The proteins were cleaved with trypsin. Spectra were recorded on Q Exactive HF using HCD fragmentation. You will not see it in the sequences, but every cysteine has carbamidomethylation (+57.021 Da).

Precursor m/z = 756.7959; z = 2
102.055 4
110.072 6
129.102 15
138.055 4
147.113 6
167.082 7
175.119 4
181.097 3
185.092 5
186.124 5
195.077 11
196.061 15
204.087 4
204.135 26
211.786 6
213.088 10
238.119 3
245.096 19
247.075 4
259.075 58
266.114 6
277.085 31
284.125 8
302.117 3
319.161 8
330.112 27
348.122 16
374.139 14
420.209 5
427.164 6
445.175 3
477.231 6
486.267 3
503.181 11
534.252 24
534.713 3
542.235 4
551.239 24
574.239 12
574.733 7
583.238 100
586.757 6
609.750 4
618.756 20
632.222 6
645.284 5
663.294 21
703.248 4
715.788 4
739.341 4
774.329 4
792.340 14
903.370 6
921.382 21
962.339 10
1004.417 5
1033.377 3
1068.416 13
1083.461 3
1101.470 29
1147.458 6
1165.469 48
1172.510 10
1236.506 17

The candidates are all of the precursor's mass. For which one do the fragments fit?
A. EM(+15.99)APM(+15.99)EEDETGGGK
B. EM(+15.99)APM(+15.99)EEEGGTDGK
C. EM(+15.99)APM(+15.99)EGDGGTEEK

EM(+15.99)APM(+15.99)EEEGGTDGK, option B. Matched fragment ions of the b and y series: 14 for A, 18 for B and 12 for C.

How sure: 99%
What each peak is: 147.113: y1; 204.135: y2; 319.161: y3; 420.209: y4; 477.231: y5; 534.252: y6; 663.294: y7; 792.340: y8; 921.382: y9; 1068.416: y10; 534.713: y10++; 1165.469: y11; 583.238: y11++; 1236.506: y12; 618.756: y12++; 277.085: b2; 348.122: b3; 445.175: b4; 129.102: y1-H2O; 186.124: y2-H2O; 645.284: y7-H2O; 774.329: y8-H2O; 903.370: y9-H2O; 1004.417: y10-CH4SO; 1101.470: y11-CH4SO; 1147.458: y11-H2O; 551.239: y11-CH4SO++; 1172.510: y12-CH4SO; 586.757: y12-CH4SO++; 609.750: y12-H2O++; 213.088: b2-CH4SO; 259.075: b2-H2O; 284.125: b3-CH4SO; 330.112: b3-H2O; 427.164: b4-H2O; 703.248: b6-H2O; 102.055: a1; 245.096: internal PM(+15.99); 374.139: internal PM(+15.99)E; 503.181: internal PM(+15.99)EE; 632.222: internal PM(+15.99)EEE